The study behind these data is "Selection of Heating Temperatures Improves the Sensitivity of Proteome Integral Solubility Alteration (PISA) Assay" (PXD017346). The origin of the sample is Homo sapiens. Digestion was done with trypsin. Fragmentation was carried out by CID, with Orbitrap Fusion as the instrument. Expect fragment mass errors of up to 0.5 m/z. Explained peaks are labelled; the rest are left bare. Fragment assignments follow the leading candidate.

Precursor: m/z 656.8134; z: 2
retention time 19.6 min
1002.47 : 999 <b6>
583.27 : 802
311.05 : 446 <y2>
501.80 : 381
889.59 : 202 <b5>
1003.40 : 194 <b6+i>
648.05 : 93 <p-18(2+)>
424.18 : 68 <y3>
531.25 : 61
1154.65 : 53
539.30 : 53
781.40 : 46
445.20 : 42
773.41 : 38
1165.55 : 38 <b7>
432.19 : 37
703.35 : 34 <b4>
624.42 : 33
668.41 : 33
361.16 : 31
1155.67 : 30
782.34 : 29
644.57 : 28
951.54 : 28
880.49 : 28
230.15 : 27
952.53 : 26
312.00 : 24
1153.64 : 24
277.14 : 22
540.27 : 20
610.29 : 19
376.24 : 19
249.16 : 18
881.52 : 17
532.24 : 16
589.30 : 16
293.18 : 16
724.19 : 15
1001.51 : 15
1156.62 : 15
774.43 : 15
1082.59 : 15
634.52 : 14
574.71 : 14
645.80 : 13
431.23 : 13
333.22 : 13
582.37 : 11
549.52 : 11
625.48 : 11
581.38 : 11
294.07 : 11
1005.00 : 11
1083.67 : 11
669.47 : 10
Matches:
  [TMT6plex]-C[Carbamidomethyl]AQNWIYE - 99%
PTMs: a TMT 6/10/11-plex tag on the N-terminus and carbamidomethylation on C1
Precursor mass error: +0.1 ppm
Intensity explained: 48%
Protein match: Nucleoside diphosphate kinase A (NME1, P15531)
Stretches of unproven order: C1-N4